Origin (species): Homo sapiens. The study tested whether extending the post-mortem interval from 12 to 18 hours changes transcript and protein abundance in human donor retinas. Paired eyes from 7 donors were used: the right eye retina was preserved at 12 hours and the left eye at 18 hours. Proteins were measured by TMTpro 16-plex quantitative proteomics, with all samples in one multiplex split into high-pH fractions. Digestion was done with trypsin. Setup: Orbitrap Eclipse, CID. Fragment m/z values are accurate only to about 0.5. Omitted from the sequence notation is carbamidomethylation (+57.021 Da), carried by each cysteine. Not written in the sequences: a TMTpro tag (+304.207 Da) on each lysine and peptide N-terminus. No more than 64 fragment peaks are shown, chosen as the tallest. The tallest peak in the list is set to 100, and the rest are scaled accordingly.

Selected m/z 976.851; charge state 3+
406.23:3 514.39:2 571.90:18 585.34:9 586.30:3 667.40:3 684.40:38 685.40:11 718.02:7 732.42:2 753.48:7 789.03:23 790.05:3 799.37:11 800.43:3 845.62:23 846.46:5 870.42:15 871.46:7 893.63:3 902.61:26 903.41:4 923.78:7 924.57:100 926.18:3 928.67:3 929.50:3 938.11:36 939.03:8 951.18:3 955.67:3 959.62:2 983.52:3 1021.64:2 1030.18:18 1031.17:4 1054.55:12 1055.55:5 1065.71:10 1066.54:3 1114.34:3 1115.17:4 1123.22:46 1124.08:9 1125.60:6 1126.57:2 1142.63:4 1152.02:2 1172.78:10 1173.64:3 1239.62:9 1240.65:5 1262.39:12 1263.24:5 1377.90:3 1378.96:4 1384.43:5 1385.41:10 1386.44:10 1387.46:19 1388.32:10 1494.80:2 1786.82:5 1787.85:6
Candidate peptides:
#1 TPAARPEDYEAALNAALADVPELAR (prob. 99%)
Modified residues: only the fixed ones; Molecular formula: C122[13C]7H207N33[15N]2O42; Monoisotopic mass: 2927.5313 Da; Intensity explained: 59%; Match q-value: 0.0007; Source protein: 1,4-alpha-glucan-branching enzyme (GBE1, Q04446); Residues: 6-30
Interpreted peaks: b(1)+ = 406.23, b(7)++ = 514.39, b(8)++ = 571.90, y(5)+ = 585.34, y(5)+ isotope = 586.30, y(6)-NH3+ = 667.40, y(6)+ = 684.40, y(6)+ isotope = 685.40, b(10)++ = 718.02, b(11)++ = 753.48, b(12)++ = 789.03, y(7)+ = 799.37, y(7)+ isotope = 800.43, b(13)++ = 845.62, y(8)+ = 870.42, y(8)+ isotope = 871.46, b(14)++ = 902.61, b(15)++ = 938.11, y(9)+ = 983.52, b(17)++ = 1030.18, y(10)+ = 1054.55, b(18)++ = 1065.71, b(19)++ = 1123.22, y(11)+ = 1125.60, y(11)+ isotope = 1126.57, b(20)++ = 1172.78, y(12)+ = 1239.62, y(12)+ isotope = 1240.65, y(24)++ = 1262.39, b(24)++ = 1377.90, y(15)+ = 1494.80